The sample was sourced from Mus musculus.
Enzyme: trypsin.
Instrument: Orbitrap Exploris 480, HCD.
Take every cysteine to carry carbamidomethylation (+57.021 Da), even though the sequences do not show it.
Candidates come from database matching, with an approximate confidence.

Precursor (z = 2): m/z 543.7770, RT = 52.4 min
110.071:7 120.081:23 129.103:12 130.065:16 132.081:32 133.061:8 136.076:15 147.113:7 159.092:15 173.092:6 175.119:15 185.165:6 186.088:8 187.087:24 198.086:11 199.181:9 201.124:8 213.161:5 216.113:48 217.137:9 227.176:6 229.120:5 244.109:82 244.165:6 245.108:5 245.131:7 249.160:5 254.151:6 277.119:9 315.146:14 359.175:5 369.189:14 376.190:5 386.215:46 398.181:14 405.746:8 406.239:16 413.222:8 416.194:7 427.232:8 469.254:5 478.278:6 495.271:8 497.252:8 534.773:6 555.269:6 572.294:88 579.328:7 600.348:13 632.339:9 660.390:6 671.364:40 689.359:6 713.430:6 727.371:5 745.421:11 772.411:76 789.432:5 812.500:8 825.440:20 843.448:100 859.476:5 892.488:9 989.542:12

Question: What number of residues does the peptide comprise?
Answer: Residue count: 9.

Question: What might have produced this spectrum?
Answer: GWATVWPNR
How sure: 99%

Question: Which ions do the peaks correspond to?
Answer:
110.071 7 unassigned
120.081 23 unassigned
129.103 12 unassigned
130.065 16 unassigned
132.081 32 unassigned
133.061 8 unassigned
136.076 15 unassigned
147.113 7 unassigned
159.092 15 W immonium
173.092 6 int AT
175.119 15 y1
185.165 6 unassigned
186.088 8 unassigned
187.087 24 unassigned
198.086 11 unassigned
199.181 9 unassigned
201.124 8 int TV
213.161 5 unassigned
216.113 48 a2
217.137 9 unassigned
227.176 6 unassigned
229.120 5 unassigned
244.109 82 b2
244.165 6 unassigned
245.108 5 unassigned
245.131 7 unassigned
249.160 5 unassigned
254.151 6 unassigned
277.119 9 unassigned
315.146 14 b3
359.175 5 int WAT
369.189 14 y3-NH3
376.190 5 unassigned
386.215 46 y3
398.181 14 b4-H2O
405.746 8 unassigned
406.239 16 unassigned
413.222 8 y7-H2O++
416.194 7 b4
427.232 8 unassigned
469.254 5 unassigned
478.278 6 unassigned
495.271 8 unassigned
497.252 8 b5-H2O
534.773 6 prec-H2O++
555.269 6 y4-NH3
572.294 88 y4
579.328 7 unassigned
600.348 13 unassigned
632.339 9 unassigned
660.390 6 unassigned
671.364 40 y5
689.359 6 unassigned
713.430 6 unassigned
727.371 5 unassigned
745.421 11 unassigned
772.411 76 y6
789.432 5 unassigned
812.500 8 unassigned
825.440 20 y7-H2O
843.448 100 y7
859.476 5 unassigned
892.488 9 unassigned
989.542 12 unassigned

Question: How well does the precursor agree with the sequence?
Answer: m/z calculated: 543.7776. Resulting error: -1.1 ppm.